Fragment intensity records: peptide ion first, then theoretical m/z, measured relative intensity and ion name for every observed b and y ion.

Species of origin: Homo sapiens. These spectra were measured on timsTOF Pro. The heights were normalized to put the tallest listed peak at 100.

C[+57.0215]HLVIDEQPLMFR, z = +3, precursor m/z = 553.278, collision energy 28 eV
298.097   52% b2
332.186   27% y5²⁺
411.181   56% b3
453.228   57% y3
510.249   44% b4
566.312   41% y4
623.333   61% b5
624.326   46% y10²⁺
663.365   78% y5
738.360   62% b6
791.423   100% y6
867.403   38% b7
995.461   57% b8

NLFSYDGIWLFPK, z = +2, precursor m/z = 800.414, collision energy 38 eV
375.203   100% b3
391.234   18% y3
462.235   40% b4
504.318   46% y4
690.397   57% y5
740.325   24% b6
803.481   39% y6
860.503   34% y7
910.430   39% b8
975.530   36% y8
1096.510   58% b9
1138.593   35% y9
1225.625   36% y10
1372.694   27% y11

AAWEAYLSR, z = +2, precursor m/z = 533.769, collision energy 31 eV
375.235   28% y3
458.203   27% b4
538.298   100% y4
609.336   53% y5
692.304   23% b6
738.378   43% y6
805.388   20% b7
924.457   36% y7
995.495   24% y8

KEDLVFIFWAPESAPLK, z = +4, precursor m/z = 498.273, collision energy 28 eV
357.250   25% y3
373.172   100% b3
423.242   48% b7²⁺
486.256   22% b4
515.319   15% y5
585.324   24% b5
644.361   53% y6
732.393   17% b6
741.414   35% y7
812.451   52% y8
845.477   23% b7
992.545   10% b8
998.531   11% y9

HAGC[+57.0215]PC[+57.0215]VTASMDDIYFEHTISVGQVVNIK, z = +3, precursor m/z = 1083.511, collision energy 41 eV
374.240   79% y3
426.155   77% b4
473.308   43% y4
572.377   52% y5
683.239   73% b6
701.763   73% b13²⁺
712.399   84% y13²⁺
757.457   74% y7
758.305   6% b14²⁺
782.307   100% b7
785.933   73% y14²⁺
883.355   55% b8
943.557   21% y9
1046.422   31% b18²⁺
1056.641   36% y10
1153.487   48% b20²⁺
1197.003   8% b21²⁺
1246.538   54% b22²⁺
1363.662   6% y24²⁺
1388.612   67% b25²⁺
1412.188   57% y25²⁺
1438.146   65% b26²⁺
1520.714   6% y27²⁺

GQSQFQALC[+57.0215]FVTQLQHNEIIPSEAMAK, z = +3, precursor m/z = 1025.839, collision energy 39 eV
548.246   28% b5
549.270   52% y5
670.337   38% y12²⁺
676.305   74% b6
733.355   28% y7
734.367   99% y13²⁺
747.342   30% b7
790.909   100% y14²⁺
846.439   37% y8
860.426   73% b8
937.454   45% b16²⁺
959.523   39% y9
994.476   74% b17²⁺
1020.457   8% b9
1028.530   39% y18²⁺
1108.546   88% y19²⁺
1165.088   37% y20²⁺
1200.606   61% y21²⁺
1202.609   44% y11
1220.608   64% b21²⁺
1264.635   72% y22²⁺
1338.170   69% y23²⁺
1339.667   81% y12
1445.715   64% y25²⁺

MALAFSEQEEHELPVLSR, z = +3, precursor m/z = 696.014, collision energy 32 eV
203.085   100% b2
375.235   70% y3
387.206   97% b4
684.440   52% y6
733.368   76% y12²⁺
776.884   50% y13²⁺
806.869   80% b14²⁺
850.418   93% y14²⁺
885.936   56% y15²⁺
950.542   54% y8
1336.686   40% y11

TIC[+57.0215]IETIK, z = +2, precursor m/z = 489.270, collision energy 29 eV
215.139   20% b2
361.245   29% y3
375.170   15% b3
488.254   10% b4
490.287   33% y4
603.371   9% y5
617.296   13% b5
763.402   100% y6
876.486   13% y7

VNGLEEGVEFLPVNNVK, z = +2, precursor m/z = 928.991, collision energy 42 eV
271.140   43% b3
384.224   30% b4
474.267   21% y4
513.267   9% b5
573.336   36% y5
642.309   33% b6
670.388   100% y6
699.331   34% b7
783.472   26% y7
798.399   4% b8
927.442   33% b9
930.541   32% y8
1059.583   45% y9
1074.510   19% b10
1158.652   47% y10
1187.594   4% b11
1215.673   33% y11
1344.716   23% y12

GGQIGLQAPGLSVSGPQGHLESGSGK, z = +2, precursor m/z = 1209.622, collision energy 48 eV
356.193   73% b4
435.220   53% y5
526.298   100% b6
725.394   92% b8
1096.538   21% y11
1693.850   56% y18

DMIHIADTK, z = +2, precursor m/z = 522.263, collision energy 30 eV
363.187   57% y3
434.225   59% y4
497.218   48% b4
547.309   51% y5
610.302   74% b5
681.339   45% b6
684.367   81% y6
796.366   80% b7
797.452   100% y7